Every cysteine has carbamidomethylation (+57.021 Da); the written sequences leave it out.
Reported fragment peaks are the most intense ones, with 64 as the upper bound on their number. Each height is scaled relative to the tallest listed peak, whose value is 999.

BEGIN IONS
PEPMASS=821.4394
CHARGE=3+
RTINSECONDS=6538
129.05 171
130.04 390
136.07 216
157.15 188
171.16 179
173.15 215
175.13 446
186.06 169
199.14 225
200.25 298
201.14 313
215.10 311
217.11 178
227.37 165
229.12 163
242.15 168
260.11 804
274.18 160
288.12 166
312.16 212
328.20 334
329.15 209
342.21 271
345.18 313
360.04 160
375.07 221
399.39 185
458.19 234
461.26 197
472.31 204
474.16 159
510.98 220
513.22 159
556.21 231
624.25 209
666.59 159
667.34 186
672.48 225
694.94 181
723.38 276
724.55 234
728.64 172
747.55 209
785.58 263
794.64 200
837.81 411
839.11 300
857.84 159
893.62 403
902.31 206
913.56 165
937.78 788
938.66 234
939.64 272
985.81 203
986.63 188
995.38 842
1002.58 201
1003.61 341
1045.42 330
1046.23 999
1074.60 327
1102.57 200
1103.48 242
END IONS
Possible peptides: {"KELDDPLFTRTASGLAFTPGGLR": "highly likely"}
Modifications: none
Chemical formula: C110H176N30O34
Precursor error: -0.1 ppm
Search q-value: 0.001
Source protein: LysR-family transcriptional regulator (MSMEI_0726, I7G2A3)
Location: 41-63
Organism: Mycolicibacterium smegmatis
Neutral mass: 2461.296 Da
Order taken from the database: K1-E2, D4-R10, T11-A16, F17-G20
Fragment assignments:
175.13  y_1 +R
288.12  y_2 +L
345.18  y_3 +G
173.15  y_3 2+
747.55  y_7
624.25  y_13 2+
1103.48  y_21 2+
130.04  b_2 2+ +KE
186.06  b_3 2+ +L
157.15  y_1-H2O
913.56  y_9-H2O

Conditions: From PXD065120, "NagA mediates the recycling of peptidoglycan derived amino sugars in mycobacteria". Taxonomy: Mycolicibacterium smegmatis. Enzymatic digestion was performed using trypsin. MS instrument: Orbitrap Fusion. Fragment tolerance: 0.5 m/z.